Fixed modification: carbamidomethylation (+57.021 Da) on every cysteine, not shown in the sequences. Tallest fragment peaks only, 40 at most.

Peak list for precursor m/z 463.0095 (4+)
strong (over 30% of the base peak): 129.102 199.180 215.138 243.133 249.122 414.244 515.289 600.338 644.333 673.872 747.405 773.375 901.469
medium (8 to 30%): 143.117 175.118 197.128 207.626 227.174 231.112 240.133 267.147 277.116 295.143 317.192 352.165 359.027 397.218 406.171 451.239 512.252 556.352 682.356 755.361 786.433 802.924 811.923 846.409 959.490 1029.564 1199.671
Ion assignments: 175.118 (y1) | 317.192 (y3) | 414.244 (y4) | 207.626 (y4^2) | 515.289 (y5) | 644.333 (y6) | 773.375 (y7) | 901.469 (y8) | 451.239 (y8^2) | 1029.564 (y9) | 1199.671 (y11) | 600.338 (y11^2) | 673.872 (y12^2) | 747.405 (y13^2) | 811.923 (y14^2) | 227.174 (b2) | 397.218 (y4-NH3) | 755.361 (y7-H2O) | 802.924 (y14-H2O^2) | 199.180 (a2) | 215.138 (internal-LE-CO) | 240.133 (internal-PAA) | 243.133 (internal-LE) | 249.122 (internal-EF-CO) | 267.147 (internal-FF-CO) | 277.116 (internal-EF) | 295.143 (internal-FF) | 352.165 (internal-FFG)
Assignment: ILEFFGLKKEETPAAR
Confidence: 0.99
Could also be: -
PTMs: none; Monoisotopic mass: 1848.0145 Da; Error: -3.0 ppm; Source protein: Protein disulfide-isomerase (MEDL_49254, A0A8S3TYR7); Precursor neutral mass: 1848.009 Da; Order not shown by the fragments: G6-L7

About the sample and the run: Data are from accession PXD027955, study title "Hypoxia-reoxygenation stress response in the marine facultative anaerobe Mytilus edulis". The sample was prepared from Mytilus edulis. Experimental condition: material: digestive gland mitochondria; extract: phosphoprotein enrichment; treatment: hypoxia-reoxygenation (10 min anoxia, 15 min reoxygenation). Proteolytic enzyme: trypsin. Measurements were performed with Q Exactive as the instrument.